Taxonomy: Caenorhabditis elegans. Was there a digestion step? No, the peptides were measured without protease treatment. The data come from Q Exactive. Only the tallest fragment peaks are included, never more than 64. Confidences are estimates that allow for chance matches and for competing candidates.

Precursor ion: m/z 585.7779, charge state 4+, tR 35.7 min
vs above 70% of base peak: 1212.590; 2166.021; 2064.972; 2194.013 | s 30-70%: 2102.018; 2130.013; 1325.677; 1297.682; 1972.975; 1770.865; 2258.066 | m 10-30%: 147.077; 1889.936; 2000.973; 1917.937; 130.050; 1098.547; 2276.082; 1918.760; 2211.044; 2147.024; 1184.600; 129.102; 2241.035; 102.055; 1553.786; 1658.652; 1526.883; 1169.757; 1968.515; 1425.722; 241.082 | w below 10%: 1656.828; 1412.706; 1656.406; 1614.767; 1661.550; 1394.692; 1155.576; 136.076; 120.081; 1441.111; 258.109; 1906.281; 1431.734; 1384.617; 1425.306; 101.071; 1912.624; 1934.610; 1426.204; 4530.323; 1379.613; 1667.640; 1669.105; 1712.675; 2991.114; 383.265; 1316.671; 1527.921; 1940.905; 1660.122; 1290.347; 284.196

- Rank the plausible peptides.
  RVFYNRFDGGLSSDRFM(ox)EQ
Confidence: almost certain, 99%

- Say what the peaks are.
  101.07 -> immonium Q | 102.06 -> immonium E | 120.08 -> b2-NH3 2+ | 130.05 -> y1-NH3 | 136.08 -> immonium Y | 147.08 -> y1 | 258.11 -> y2-H2O | 1098.55 -> b8 | 1155.58 -> b9 | 1184.60 -> a10 | 1212.59 -> b10 | 1297.68 -> a11 | 1325.68 -> b11 | 1394.69 -> b12-H2O | 1412.71 -> b12 | 1614.77 -> b14 | 1770.87 -> b15 | 1889.94 -> a16 | 1917.94 -> b16 | 2000.97 -> b17-CH4SO | 2064.97 -> b17 | 2130.01 -> b18-CH4SO | 2166.02 -> a18 | 2194.01 -> b18

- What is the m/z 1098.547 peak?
  mz=1098.547; ion=b8; description=the first 8 residues (RVFYNRFD), charge 1+

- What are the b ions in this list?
  b8, b9, b10, b11, b12, b14, b15, b16, b17 and b18.

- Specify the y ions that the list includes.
  y1.

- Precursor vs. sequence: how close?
  Taking 585.7761 as the calculated m/z, the error equals +3.1 ppm.